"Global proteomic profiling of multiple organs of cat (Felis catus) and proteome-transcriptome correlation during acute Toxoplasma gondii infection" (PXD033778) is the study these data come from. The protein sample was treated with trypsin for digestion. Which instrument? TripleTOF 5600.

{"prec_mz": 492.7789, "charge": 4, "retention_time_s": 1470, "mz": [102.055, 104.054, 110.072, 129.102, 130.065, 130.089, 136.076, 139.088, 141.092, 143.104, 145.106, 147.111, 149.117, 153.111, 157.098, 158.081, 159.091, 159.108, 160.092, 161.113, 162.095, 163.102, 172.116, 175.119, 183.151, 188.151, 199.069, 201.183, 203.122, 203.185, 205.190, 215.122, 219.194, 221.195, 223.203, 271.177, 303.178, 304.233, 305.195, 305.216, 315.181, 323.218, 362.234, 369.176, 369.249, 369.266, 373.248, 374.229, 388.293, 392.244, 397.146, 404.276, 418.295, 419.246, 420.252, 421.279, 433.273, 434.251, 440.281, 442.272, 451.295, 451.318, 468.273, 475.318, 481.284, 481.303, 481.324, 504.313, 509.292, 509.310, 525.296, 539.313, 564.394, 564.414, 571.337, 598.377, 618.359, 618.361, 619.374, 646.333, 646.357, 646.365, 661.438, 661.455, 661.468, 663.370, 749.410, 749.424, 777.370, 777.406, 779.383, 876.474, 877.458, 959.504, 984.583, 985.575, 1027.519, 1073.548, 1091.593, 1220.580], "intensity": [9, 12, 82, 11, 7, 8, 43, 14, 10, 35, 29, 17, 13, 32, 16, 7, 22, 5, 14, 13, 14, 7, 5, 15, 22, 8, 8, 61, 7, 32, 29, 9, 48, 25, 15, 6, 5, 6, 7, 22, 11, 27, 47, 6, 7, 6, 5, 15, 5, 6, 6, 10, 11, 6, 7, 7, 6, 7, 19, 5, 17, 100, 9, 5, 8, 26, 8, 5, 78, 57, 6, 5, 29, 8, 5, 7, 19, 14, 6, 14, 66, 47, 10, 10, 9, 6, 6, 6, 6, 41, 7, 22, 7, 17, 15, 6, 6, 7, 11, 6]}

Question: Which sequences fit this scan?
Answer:
1) [iTRAQ8plex]-GFHMVTNESPLK[iTRAQ8plex] (confidence 0.90)

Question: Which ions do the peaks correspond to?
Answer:
* 102.055 = immonium E
* 104.054 = immonium M
* 110.072 = immonium H
* 362.234 = b1
* 451.318 = y1
* 481.303 = a2
* 509.310 = b2
* 564.394 = y2
* 618.361 = a3
* 646.365 = b3
* 661.455 = y3
* 749.410 = a4
* 777.406 = b4
* 876.474 = b5
* 959.504 = b6-H2O
* 1073.548 = b7-H2O
* 1220.580 = b8

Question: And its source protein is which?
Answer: Ubiquitin-protein ligase E3A (UBE3A, A0ABI7XAC8), residues 782 to 793.